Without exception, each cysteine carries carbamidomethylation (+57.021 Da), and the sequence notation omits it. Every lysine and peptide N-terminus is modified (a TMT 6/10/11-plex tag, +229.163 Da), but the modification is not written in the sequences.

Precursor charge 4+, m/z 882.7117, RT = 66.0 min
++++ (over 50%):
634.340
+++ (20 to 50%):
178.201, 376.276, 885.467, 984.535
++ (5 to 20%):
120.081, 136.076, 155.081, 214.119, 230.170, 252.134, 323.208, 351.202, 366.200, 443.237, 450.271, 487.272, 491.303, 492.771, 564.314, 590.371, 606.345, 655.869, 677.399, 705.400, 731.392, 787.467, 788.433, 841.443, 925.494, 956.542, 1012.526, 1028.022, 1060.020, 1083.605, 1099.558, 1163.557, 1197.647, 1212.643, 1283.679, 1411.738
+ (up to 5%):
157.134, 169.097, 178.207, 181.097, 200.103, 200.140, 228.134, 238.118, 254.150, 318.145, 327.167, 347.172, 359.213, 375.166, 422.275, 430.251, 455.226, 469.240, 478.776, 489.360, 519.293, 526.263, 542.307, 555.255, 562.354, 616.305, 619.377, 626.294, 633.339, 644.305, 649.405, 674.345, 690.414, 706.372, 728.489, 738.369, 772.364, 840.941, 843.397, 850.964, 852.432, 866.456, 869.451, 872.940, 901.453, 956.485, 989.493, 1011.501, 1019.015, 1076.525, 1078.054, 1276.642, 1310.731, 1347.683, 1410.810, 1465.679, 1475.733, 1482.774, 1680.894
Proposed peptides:
1) EAGFPPGVVNIVPGYGPTAGAAISSHM(+15.99)DVDK: 0.99
Precursor mass error: +0.1 ppm
Explained intensity: 74%
Source protein: Aldehyde dehydrogenase 1A1 (Aldh1a1, P24549)
Taxon: Mus musculus
Precursor neutral mass: 3526.818 Da
Peak annotations: 376.276 is y1, 491.303 is y2, 590.371 is y3, 705.400 is y4, 852.432 is y5, 989.493 is y6, 1076.525 is y7, 1163.557 is y8, 1276.642 is y9, 1347.683 is y10, 674.345 is y10 2+, 1475.733 is y12, 738.369 is y12 2+, 872.940 is y15 2+, 901.453 is y16 2+, 1011.501 is y18 2+, 1060.020 is y19 2+, 359.213 is b1, 430.251 is b2, 487.272 is b3, 634.340 is b4, 731.392 is b5, 885.467 is b7, 984.535 is b8, 1083.605 is b9, 1197.647 is b10, 1310.731 is b11, 788.433 is y5-CH4SO, 925.494 is y6-CH4SO, 1012.526 is y7-CH4SO, 1099.558 is y8-CH4SO, 1212.643 is y9-CH4SO, 1283.679 is y10-CH4SO, 1411.738 is y12-CH4SO, 706.372 is y12-CH4SO 2+, 1482.774 is y13-CH4SO, 840.941 is y15-CH4SO 2+, 869.451 is y16-CH4SO 2+, 1028.022 is y19-CH4SO 2+, 606.345 is a4, 956.542 is a8, 155.081 is PG internal, 200.103 is AGA internal, 200.140 is NI-CO internal, 214.119 is VN internal, 228.134 is NI internal, 252.134 is PPG internal, 254.150 is PGV internal, 318.145 is PGY internal, 327.167 is GPTA internal, 351.202 is PPGV internal, 375.166 is PGYG internal, 450.271 is PPGVV internal, 469.240 is PTAGAA internal, 564.314 is PPGVVN internal, 120.081 is immonium F, 136.076 is immonium Y, 230.170 is intact tag, 841.443 is y15-CH4SO 2+ iso1

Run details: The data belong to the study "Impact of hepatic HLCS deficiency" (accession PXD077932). Taxon: Mus musculus. Study of how liver-specific loss of the biotin ligase Hlcs, which removes all biotin-dependent carboxylation, changes the liver proteome. Livers of 24 h fasted Hlcs floxed mice injected with eGFP (control) or iCre virus were pooled in one TMT 10-plex set and fractionated into 24 fractions. The sample: run type: fraction series; material: liver; genotype: Hlcs floxed; time: 24 h fasted; tmt mix: eGFP-injected control and iCre-injected Hlcs liver knockout; fraction: 4. The digesting enzyme was trypsin. Acquisition details: instrument Orbitrap Fusion Lumos, fragmentation HCD.